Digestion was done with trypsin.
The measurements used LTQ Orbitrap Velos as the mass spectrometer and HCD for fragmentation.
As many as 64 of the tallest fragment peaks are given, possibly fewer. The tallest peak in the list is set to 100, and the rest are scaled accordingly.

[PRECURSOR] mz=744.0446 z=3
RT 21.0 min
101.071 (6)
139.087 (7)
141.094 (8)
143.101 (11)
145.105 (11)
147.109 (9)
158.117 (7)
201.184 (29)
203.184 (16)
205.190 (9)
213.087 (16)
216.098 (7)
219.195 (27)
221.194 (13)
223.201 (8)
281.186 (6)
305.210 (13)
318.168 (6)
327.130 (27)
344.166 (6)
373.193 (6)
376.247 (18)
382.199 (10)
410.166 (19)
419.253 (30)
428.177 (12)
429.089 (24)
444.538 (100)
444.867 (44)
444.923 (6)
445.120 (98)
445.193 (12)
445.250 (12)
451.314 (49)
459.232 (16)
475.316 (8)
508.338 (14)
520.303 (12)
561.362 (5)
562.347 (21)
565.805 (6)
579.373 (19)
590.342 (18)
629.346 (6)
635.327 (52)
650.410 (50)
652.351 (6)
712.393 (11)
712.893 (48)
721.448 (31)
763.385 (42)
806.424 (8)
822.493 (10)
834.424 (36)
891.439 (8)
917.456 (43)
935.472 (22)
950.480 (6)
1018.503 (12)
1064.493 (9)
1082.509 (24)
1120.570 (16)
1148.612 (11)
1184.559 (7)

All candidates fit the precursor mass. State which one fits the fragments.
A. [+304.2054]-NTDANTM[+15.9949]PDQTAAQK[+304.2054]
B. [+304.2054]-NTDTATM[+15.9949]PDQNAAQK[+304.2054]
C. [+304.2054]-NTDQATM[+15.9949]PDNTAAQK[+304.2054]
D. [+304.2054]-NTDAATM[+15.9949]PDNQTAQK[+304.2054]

Answer: C ([+304.2054]-NTDQATM[+15.9949]PDNTAAQK[+304.2054]).

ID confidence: 99%
Explained peaks: 101.07: imm. Q, 305.21: tag ion, 327.13: int PDN, 419.25: b1, 428.18: int PDNT, 451.31: y1, 520.30: b2, 561.36: y2-H2O, 562.35: y2-NH3, 565.81: y8-H2O²⁺, 579.37: y2, 635.33: b3, 650.41: y3, 721.45: y4, 763.39: b4, 806.42: a5, 822.49: y5, 834.42: b5, 917.46: b6-H2O, 935.47: b6, 1018.50: b7-CH4SO, 1064.49: b7-H2O, 1082.51: b7, 1148.61: y8